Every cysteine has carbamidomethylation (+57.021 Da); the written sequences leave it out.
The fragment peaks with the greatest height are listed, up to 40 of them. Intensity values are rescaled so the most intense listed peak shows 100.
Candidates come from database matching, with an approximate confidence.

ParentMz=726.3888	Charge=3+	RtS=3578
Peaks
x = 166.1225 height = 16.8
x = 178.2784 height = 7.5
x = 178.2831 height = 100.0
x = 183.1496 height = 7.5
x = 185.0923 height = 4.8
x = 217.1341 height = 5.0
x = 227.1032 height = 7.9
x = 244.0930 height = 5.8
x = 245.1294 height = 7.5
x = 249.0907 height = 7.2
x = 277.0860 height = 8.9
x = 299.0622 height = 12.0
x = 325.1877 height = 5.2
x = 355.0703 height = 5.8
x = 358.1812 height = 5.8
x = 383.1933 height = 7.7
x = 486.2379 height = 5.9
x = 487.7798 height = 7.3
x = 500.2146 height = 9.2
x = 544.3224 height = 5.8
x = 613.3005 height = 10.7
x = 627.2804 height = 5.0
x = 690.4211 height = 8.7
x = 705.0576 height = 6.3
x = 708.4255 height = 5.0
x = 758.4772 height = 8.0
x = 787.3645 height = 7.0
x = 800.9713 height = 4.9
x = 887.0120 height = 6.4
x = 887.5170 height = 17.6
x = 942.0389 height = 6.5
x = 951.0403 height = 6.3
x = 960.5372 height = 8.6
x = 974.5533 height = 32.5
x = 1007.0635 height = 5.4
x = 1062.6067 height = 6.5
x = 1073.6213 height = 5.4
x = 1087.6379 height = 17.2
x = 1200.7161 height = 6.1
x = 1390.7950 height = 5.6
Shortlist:
* QLLKRM(ox)TSILGNINADAM(ox)R: tentative, 60%
Measured neutral mass: 2176.145 Da
Ion assignments: 887.5170: b7; 974.5533: b8; 487.7798: b8(2+); 1087.6379: b9; 544.3224: b9(2+); 1200.7161: b10; 705.0576: parent-CH4SO(3+)

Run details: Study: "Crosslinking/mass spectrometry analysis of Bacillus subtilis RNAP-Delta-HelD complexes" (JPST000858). Conditions of this sample: organism: Bacillus subtilis; material: purified RNA polymerase complex; genotype: RNAP from helD and rpoE (delta) deletion strain; treatment: delta and HelD added; extract: SEC-enriched crosslinked peptides; fraction: SEC fraction 6. Enzymatic digestion was performed using trypsin. MS/MS acquired on Orbitrap Fusion Lumos.